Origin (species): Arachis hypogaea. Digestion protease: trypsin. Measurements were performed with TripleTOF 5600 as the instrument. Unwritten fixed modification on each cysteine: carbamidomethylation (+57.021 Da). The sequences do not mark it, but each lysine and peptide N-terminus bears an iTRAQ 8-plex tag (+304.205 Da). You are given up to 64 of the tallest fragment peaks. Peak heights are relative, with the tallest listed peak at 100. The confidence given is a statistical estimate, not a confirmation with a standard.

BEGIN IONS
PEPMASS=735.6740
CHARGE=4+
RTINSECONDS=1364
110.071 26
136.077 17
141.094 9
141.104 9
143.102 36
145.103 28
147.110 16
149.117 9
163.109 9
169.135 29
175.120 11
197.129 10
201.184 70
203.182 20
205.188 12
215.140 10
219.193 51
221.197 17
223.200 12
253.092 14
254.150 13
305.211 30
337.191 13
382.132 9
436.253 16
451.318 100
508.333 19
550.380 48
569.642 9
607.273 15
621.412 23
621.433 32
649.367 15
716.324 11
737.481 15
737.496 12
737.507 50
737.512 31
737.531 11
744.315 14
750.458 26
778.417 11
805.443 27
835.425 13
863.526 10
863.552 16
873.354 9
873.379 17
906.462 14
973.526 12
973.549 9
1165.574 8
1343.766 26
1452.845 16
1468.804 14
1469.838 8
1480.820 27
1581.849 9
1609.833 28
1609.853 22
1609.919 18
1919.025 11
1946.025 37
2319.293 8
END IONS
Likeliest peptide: KPWAHDHEPVGTLLEAVK (prob. 0.99)
Modifications: only the fixed ones
Molecular formula: C114[13C]21H215N34[15N]3O35
Monoisotopic mass: 2938.6797 Da
Bond coverage: 10 of 17
Neutral mass: 2938.667 Da
Order taken from the database: P2-D6, V10-L13
Peak assignments: immonium H = 110.071, internal PVG = 254.150, cleaved tag = 305.211, internal DHE = 382.132, y1 = 451.318, y2 = 550.380, b9(3+) = 569.642, y3 = 621.433, b1 = 737.512, internal PWAHDH = 744.315, y4 = 750.458, b8(2+) = 805.443, y5 = 863.552, b12-18(2+) = 973.526, b6 = 1343.766, b7 = 1480.820, b8 = 1609.853, b12-18 = 1946.025, b15 = 2319.293